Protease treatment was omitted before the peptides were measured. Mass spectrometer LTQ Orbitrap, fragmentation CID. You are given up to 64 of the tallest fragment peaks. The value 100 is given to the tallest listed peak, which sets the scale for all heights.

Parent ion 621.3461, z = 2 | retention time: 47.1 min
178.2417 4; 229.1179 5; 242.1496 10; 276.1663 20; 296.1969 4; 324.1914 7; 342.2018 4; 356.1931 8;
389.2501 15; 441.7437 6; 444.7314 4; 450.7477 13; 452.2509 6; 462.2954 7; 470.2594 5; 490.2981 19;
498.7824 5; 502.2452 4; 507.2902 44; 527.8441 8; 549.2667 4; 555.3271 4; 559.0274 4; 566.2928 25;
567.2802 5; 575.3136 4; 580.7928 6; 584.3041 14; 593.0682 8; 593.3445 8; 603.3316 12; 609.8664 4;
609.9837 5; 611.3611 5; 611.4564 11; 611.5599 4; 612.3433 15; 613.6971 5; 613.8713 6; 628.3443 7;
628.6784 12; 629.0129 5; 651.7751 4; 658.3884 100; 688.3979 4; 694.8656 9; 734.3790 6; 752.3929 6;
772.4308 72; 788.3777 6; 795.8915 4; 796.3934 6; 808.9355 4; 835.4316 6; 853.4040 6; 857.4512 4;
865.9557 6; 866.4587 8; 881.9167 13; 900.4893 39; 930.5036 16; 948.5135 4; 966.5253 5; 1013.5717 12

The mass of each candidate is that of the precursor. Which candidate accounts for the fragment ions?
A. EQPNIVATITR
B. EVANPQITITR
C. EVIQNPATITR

The answer is C.

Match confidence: 99%
What each peak is:
m/z 229.1179: b2
m/z 242.1496: internal IQ
m/z 276.1663: y2
m/z 324.1914: b3-H2O
m/z 342.2018: b3
m/z 356.1931: internal IQN
m/z 389.2501: y3
m/z 441.7437: y8-H2O 2+
m/z 450.7477: y8 2+
m/z 452.2509: b4-H2O
m/z 470.2594: b4
m/z 490.2981: y4
m/z 507.2902: y9 2+
m/z 566.2928: b5-H2O
m/z 567.2802: b5-NH3
m/z 584.3041: b5
m/z 612.3433: precursor-H2O 2+
m/z 658.3884: y6
m/z 734.3790: b7-H2O
m/z 752.3929: b7
m/z 772.4308: y7
m/z 835.4316: b8-H2O
m/z 900.4893: y8
m/z 948.5135: b9-H2O
m/z 966.5253: b9
m/z 1013.5717: y9